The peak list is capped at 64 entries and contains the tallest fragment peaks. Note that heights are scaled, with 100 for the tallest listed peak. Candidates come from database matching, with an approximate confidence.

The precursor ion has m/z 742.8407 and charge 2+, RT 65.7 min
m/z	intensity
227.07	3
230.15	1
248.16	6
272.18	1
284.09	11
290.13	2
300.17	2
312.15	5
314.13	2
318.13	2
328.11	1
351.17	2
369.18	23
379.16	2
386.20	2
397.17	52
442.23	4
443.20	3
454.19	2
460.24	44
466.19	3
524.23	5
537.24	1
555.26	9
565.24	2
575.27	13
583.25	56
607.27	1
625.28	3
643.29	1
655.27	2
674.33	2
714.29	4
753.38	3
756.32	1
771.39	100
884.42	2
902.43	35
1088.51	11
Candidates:
* KTNEVM[Oxidation]NQEM[Oxidation]TK, fairly high, 90%
Modifications: oxidation on M6 and oxidation on M10 | Chemical formula: C58H101N17O24S2 | Monoisotopic mass: 1483.6647 Da | Precursor error: +1.5 ppm | Residues whose order the peaks leave open: K1-T2, N3-Q8, E9-M10, T11-K12
Interpreted peaks:
230.15	b2
248.16	y2
351.17	b6-H2O++
460.24	y4-CH4SO
524.23	y4
537.24	b9-NH3++

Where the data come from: Sample from Arabidopsis thaliana. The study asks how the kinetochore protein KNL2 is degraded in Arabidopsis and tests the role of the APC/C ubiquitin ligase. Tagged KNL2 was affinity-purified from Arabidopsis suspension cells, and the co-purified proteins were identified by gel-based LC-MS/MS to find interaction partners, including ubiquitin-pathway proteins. The sample: extract: IgG bead affinity purification, in-gel tryptic digest. Peptides were generated by digestion with trypsin. MS used: maXis.